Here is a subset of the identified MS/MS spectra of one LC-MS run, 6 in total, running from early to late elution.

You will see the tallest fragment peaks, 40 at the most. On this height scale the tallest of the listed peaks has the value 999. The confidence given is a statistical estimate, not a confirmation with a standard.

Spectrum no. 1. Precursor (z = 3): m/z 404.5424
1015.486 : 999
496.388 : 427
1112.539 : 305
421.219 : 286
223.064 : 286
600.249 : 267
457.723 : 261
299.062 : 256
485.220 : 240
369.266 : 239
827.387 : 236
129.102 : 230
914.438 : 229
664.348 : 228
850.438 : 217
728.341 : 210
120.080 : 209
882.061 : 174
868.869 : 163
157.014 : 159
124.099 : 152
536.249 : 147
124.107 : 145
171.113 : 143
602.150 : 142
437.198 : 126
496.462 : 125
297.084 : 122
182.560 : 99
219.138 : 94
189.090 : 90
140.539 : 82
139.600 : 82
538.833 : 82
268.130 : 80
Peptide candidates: {"VPTSVKDM[Oxidation]RY": "almost certain, 99%"}
Mass error: +3.1 ppm
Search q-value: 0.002
Species: Homo sapiens
Neutral mass: 1210.605 Da
Fragment matches: 421.219: y(3)-CH4SO+, 457.723: y(7)++, 485.220: y(3)+, 536.249: y(4)-CH4SO+, 600.249: y(4)+, 728.341: y(5)+, 850.438: y(7)-CH4SO+, 914.438: y(7)+, 1015.486: y(8)+, 1112.539: y(9)+

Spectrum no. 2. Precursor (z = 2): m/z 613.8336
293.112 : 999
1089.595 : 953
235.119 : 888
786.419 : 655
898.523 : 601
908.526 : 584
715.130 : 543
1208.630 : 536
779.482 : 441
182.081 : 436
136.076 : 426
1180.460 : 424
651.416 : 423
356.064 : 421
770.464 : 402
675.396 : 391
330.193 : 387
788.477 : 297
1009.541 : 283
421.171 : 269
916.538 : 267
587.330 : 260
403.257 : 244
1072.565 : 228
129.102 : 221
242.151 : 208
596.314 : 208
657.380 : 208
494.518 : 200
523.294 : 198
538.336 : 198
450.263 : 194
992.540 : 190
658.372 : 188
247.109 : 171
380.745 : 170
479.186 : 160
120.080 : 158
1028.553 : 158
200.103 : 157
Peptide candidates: {"HPLKAQLQEY": "almost certain, 99%"}
Mass error: +5.8 ppm
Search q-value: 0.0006
Species: Homo sapiens
Neutral mass: 1225.653 Da
Fragment matches: 136.076: imm Y, 182.081: y(1)+, 200.103: int AQ, 235.119: b(2)+, 242.151: int QL, 293.112: y(2)-H2O+, 330.193: b(3)-H2O+, 421.171: y(3)-H2O+, 450.263: b(8)-NH3++, 523.294: b(9)++, 538.336: int PLKAQ, 651.416: int PLKAQL, 657.380: b(6)-H2O+, 658.372: b(6)-NH3+, 675.396: b(6)+, 770.464: b(7)-H2O+, 788.477: b(7)+, 898.523: b(8)-H2O+, 916.538: b(8)+, 992.540: y(8)+, 1028.553: b(9)-NH3+, 1072.565: y(9)-NH3+, 1089.595: y(9)+

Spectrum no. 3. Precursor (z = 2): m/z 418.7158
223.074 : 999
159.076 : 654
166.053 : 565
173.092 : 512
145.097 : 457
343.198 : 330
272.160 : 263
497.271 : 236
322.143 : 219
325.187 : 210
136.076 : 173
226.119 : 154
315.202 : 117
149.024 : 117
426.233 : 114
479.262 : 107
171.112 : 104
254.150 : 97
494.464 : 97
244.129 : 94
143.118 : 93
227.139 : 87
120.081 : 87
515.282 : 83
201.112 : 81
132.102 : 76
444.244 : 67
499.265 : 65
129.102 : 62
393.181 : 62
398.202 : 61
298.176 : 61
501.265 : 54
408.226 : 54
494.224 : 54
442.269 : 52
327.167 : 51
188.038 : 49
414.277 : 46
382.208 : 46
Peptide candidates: {"TAVATAVGM[Oxidation]": "almost certain, 99%"}
Mass error: +7.3 ppm
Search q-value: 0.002
Species: Homo sapiens
Neutral mass: 835.417 Da
Fragment matches: 143.118: int AV-CO, 145.097: a(2)+, 159.076: y(2)-CH4SO+, 166.053: y(1)+, 171.112: int AV, 173.092: b(2)+, 223.074: y(2)+, 226.119: int ATA-H2O, 244.129: int ATA, 254.150: b(3)-H2O+, 272.160: b(3)+, 315.202: a(4)+, 322.143: y(3)+, 325.187: b(4)-H2O+, 343.198: b(4)+, 393.181: y(4)+, 426.233: b(5)-H2O+, 444.244: b(5)+, 494.224: y(5)+, 497.271: b(6)-H2O+, 501.265: y(6)-CH4SO+, 515.282: b(6)+

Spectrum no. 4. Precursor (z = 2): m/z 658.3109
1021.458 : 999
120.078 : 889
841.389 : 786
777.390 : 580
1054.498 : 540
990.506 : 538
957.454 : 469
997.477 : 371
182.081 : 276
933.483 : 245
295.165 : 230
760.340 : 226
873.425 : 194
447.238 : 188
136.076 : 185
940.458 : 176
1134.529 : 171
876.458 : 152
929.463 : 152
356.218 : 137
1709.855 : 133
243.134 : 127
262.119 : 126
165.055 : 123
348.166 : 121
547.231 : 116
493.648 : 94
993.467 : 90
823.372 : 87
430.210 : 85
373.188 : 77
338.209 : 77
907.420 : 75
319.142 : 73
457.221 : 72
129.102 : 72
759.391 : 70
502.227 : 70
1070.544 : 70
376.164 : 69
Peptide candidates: {"GGFGGVGRM[Oxidation]GELY": "almost certain, 99%"}
Mass error: +3.5 ppm
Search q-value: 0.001
Species: Homo sapiens
Neutral mass: 1314.607 Da
Fragment matches: 120.078: imm F, 136.076: imm Y, 182.081: y(1)+, 243.134: int EL, 262.119: b(3)+, 295.165: y(2)+, 319.142: b(4)+, 348.166: a(5)+, 376.164: b(5)+, 457.221: b(6)-H2O+, 502.227: b(11)-H2O++, 777.390: y(7)-CH4SO+, 823.372: y(7)-H2O+, 841.389: y(7)+, 876.458: y(8)-CH4SO+, 933.483: y(9)-CH4SO+, 940.458: y(8)+, 957.454: b(11)-CH4SO+, 990.506: y(10)-CH4SO+, 997.477: y(9)+, 1021.458: b(11)+, 1054.498: y(10)+, 1070.544: b(12)-CH4SO+, 1134.529: b(12)+

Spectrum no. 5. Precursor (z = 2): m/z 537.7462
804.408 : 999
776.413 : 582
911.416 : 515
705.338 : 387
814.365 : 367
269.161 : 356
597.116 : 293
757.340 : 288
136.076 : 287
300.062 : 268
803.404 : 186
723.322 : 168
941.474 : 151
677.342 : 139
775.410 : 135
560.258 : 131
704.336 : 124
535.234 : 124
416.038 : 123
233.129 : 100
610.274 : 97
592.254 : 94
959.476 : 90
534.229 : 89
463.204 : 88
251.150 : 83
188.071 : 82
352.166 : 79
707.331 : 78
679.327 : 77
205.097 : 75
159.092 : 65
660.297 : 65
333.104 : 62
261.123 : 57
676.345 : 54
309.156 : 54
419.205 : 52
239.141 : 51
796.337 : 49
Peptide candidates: {"YPGPGNHFW": "almost certain, 99%"}
Mass error: +5.5 ppm
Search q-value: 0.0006
Species: Homo sapiens
Neutral mass: 1073.478 Da
Fragment matches: 136.076: imm Y, 159.092: imm W, 205.097: y(1)+, 233.129: a(2)+, 261.123: b(2)+, 309.156: int PGPG, 352.166: y(2)+, 560.258: int PGPGNH, 723.322: b(7)+, 757.340: y(6)+, 814.365: y(7)+, 911.416: y(8)+
Further peaks fit a co-eluting peptide: RFDDGLVHL/2 at m/z 536.29, with 269.161: y(2)+, 419.205: b(3)+, 534.229: b(4)+, 704.336: b(6)+, 803.404: b(7)+

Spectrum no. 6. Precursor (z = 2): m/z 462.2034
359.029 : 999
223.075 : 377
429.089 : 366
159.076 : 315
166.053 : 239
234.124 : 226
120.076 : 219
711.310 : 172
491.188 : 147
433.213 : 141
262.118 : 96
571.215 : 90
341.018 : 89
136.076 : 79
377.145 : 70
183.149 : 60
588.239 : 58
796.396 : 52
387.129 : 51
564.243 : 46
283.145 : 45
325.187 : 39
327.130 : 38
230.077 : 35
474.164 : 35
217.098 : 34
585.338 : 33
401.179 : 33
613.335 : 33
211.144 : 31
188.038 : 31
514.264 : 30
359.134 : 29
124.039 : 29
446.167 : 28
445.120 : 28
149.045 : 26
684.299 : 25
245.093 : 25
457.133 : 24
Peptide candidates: {"NFDNPLGM[Oxidation]": "almost certain, 99%"}
Mass error: +7.3 ppm
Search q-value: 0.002
Species: Homo sapiens
Neutral mass: 922.392 Da
Fragment matches: 159.076: y(2)-CH4SO+, 166.053: y(1)+, 223.075: y(2)+, 234.124: a(2)+, 245.093: b(2)-NH3+, 262.118: b(2)+, 325.187: int NPL, 327.130: int DNP, 359.134: b(3)-H2O+, 377.145: b(3)+, 433.213: y(4)+, 474.164: b(4)-NH3+, 491.188: b(4)+, 571.215: b(5)-NH3+, 588.239: b(5)+, 684.299: b(6)-NH3+

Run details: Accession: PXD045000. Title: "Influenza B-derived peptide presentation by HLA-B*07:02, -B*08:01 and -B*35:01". organism=Homo sapiens. The study identifies influenza B virus peptides presented by HLA-B*07:02, -B*08:01 and -B*35:01, using C1R B-lymphoblastoid cells transfected with each allele, infected with influenza B or left uninfected, and profiling HLA class I immunopeptidomes. This deposit holds the uninfected C1R.B*07:02 and C1R.B*35:01 samples, each split into 9 peptide fraction pools. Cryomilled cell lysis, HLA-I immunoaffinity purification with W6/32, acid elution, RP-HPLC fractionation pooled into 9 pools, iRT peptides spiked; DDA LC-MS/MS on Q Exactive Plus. Conditions of this sample: strain: C1R.B*35:01; material: B-lymphoblastoid cells; genotype: transfected with HLA-B*35:01; treatment: uninfected; extract: HLA class I peptides immunopurified with W6/32 antibody; fraction: pool 3. Keep in mind that nobody digested this sample with a protease before measuring it.